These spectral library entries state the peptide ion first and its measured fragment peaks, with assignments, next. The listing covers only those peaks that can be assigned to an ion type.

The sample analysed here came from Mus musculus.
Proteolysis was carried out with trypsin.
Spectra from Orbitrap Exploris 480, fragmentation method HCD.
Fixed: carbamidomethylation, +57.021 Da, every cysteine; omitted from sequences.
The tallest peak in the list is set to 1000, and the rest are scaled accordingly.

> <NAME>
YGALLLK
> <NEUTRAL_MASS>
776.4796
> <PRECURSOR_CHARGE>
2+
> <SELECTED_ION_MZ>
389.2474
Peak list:
129.102; 370 [y1-H2O]
130.086; 81 [y1-NH3]
136.075; 1000 [imm. Y]
147.113; 135 [y1]
242.150; 24 [internal GAL]
242.185; 14 [y2-H2O]
260.197; 97 [y2]
292.128; 75 [b3]
355.235; 30 [internal GALL]
373.280; 36 [y3]
405.210; 28 [b4]
486.364; 54 [y4]
597.398; 77 [y6-NH3]
614.417; 21 [y6]
Assignment confidence: 0.98

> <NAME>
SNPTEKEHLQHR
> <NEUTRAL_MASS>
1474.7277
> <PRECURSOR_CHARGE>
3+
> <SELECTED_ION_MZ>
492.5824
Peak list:
110.071; 791 [imm. H]
175.119; 1000 [y1]
185.055; 313 [b2-NH3]
202.082; 431 [b2]
312.178; 194 [y2]
425.559; 357 [y10^3]
440.235; 439 [y3]
474.263; 360 [y7^2]
538.780; 266 [y8^2]
553.324; 469 [y4]
589.306; 807 [y9^2]
637.832; 891 [y10^2]
690.382; 719 [y5]
819.420; 478 [y6]
947.517; 192 [y7]
Assignment confidence: 0.99

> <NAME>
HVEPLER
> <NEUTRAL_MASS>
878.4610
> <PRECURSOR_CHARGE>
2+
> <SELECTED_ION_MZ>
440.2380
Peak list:
110.071; 1000 [imm. H]
112.087; 21 [imm. R-NH3]
158.092; 18 [y1-NH3]
175.119; 191 [y1]
199.108; 18 [internal EP-CO]
209.139; 434 [a2]
227.102; 15 [internal EP]
237.134; 186 [b2]
243.134; 15 [internal LE]
286.148; 14 [y2-H2O]
287.134; 25 [y2-NH3]
304.162; 20 [y2]
340.187; 25 [internal EPL]
348.166; 127 [b3-H2O]
366.178; 28 [b3]
463.232; 12 [b4]
497.271; 68 [y4-NH3]
514.298; 390 [y4]
576.310; 14 [b5]
625.331; 92 [y5-H2O]
643.340; 379 [y5]
742.409; 333 [y6]
Assignment confidence: 0.99